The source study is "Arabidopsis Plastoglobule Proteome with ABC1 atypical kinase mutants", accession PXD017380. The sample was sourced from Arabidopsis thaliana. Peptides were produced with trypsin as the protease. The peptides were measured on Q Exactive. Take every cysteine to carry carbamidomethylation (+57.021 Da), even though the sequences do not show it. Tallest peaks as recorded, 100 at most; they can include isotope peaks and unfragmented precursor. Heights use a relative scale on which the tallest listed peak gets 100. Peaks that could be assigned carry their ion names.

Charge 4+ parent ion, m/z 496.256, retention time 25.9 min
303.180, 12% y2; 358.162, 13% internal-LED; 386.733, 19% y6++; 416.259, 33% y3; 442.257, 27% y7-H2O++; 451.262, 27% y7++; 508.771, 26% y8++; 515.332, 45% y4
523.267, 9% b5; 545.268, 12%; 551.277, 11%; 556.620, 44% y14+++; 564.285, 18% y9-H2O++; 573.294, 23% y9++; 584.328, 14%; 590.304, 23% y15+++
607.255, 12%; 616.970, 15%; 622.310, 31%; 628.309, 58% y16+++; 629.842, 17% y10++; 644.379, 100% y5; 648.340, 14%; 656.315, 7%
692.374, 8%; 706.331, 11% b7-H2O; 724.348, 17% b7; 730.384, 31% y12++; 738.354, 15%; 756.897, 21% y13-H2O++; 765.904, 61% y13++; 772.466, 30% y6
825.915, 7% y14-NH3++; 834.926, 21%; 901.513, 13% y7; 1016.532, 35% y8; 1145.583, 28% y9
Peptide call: VNTHASNLEDEKEVLQR
Match confidence: 99%
Modified residues: none; Molecular formula: C82H136N26O31; Explained intensity: 82%; Observed mass: 1980.995 Da; Stretches of unproven order: S6-N7, Q16-R17